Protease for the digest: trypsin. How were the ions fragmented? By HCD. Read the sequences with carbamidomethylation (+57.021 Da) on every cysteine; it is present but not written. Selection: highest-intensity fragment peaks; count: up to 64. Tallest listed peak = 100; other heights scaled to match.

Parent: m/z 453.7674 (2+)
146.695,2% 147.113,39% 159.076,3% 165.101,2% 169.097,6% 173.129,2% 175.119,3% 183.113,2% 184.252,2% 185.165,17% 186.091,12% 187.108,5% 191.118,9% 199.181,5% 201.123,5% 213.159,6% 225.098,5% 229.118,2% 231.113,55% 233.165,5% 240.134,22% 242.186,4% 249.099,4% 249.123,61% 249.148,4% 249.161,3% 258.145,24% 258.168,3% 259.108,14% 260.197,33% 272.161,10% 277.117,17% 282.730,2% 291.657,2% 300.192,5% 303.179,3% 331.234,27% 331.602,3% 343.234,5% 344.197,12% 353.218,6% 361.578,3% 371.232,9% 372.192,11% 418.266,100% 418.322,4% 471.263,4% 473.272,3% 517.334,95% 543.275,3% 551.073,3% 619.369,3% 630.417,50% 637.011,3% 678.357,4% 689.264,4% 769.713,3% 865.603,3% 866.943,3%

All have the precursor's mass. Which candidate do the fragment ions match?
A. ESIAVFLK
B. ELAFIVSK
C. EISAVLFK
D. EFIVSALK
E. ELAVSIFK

EFIVSALK (D). b and y ions matched to peaks: 2 for A, 1 for B, 1 for C, 7 for D and 1 for E.

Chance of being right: 99%
Assignments:
ion	m/z
y1	147.113
y2	260.197
y3	331.234
y4	418.266
y5	517.334
y6	630.417
b2	277.117
y2-H2O	242.186
y4-NH3^2	201.123
b2-H2O	259.108
b3-H2O	372.192
b4-H2O	471.263
a2	249.123
SA internal	159.076
VS-H2O internal	169.097
IV-CO internal	185.165
VS internal	187.108
IV internal	213.159
VSA-H2O internal	240.134
VSA internal	258.145
SAL internal	272.161
IVS internal	300.192